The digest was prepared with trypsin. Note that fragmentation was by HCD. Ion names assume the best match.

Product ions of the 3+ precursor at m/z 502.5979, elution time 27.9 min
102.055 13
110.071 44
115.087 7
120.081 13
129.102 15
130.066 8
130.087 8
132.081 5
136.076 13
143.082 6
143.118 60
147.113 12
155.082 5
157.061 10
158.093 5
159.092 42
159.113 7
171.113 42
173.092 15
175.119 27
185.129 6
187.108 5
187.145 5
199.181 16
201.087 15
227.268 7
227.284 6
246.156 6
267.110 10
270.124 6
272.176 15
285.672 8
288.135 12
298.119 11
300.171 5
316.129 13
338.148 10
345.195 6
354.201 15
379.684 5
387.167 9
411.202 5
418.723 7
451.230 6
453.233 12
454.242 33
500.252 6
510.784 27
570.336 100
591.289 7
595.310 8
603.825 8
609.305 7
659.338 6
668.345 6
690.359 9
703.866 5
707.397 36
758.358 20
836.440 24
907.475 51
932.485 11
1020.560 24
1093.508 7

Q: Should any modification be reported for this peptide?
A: No modifications to list.

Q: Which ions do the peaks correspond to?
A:
ion	m/z
y1	175.119
y2	246.156
y5	570.336
y5++	285.672
y6	707.397
y6++	354.201
y7	836.440
y7++	418.723
y8	907.475
y8++	454.242
y9	1020.560
y9++	510.784
y10++	603.825
y11++	668.345
y12++	703.866
b2	171.113
y1-NH3	158.093
y10-NH3++	595.310
y11-H2O++	659.338
a2	143.118
internal AE-CO	173.092
internal LA	185.129
internal AE	201.087
internal EH	267.110
internal WL-CO	272.176
internal EW-CO	288.135
internal EW-H2O	298.119
internal WL	300.171
internal EW	316.129
internal AEH	338.148
internal AEW	387.167
internal LAEH	451.230
internal AEWL	500.252
E immonium	102.055
H immonium	110.071
W immonium	159.092

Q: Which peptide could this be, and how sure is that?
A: VAEWLAEHPQVAR
Conf.: 90%
Alternative assignments: none close

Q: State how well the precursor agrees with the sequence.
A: Calculated m/z 502.6002 implies an error of -4.5 ppm.

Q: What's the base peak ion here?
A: Ion y5 is the peak at m/z 570.336: the last 5 residues (PQVAR), charge 1+.